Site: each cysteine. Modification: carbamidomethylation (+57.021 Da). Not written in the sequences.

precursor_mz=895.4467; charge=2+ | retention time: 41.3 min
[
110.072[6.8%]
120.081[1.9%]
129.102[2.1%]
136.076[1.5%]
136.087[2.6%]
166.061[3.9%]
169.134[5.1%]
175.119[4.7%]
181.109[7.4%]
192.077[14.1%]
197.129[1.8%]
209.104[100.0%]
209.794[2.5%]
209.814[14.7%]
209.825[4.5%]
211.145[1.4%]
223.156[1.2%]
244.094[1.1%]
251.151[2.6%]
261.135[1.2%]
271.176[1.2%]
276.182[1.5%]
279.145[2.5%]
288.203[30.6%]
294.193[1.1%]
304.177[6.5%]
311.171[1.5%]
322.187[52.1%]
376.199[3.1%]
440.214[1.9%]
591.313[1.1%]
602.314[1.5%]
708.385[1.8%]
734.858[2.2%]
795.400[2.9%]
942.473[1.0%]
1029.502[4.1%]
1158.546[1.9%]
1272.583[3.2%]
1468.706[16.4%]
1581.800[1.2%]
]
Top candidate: AHLPVNESFGFTSDLR
ID confidence: high
Modified residues: none
Molecular formula: C80H120N22O25
Monoisotopic mass: 1788.8795 Da
Precursor mass error: -0.4 ppm
Intensity explained: 82%
Bonds covered: 10 of 15
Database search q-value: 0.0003
Observed mass: 1788.879 Da
Fragment annotation:
175.12	y(1)
288.20	y(2)
591.31	y(5)
795.40	y(7)
942.47	y(8)
1029.50	y(9)
1158.55	y(10)
1272.58	y(11)
1468.71	y(13)
734.86	y(13)++
1581.80	y(14)
209.10	b(2)
322.19	b(3)
271.18	y(2)-NH3
304.18	b(3)-H2O
181.11	a(2)
294.19	a(3)
169.13	internal PV-CO
197.13	internal PV
211.15	internal LP
223.16	internal HL-CO
244.09	internal NE
251.15	internal HL
311.17	internal PVN
440.21	internal PVNE
110.07	H immonium
120.08	F immonium

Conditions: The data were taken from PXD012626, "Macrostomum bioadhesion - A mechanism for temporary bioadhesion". Organism: Macrostomum lignano. The sample: strain: DV1. The peptides result from digestion with trypsin. The instrument in this experiment was Q Exactive; ions were fragmented by HCD.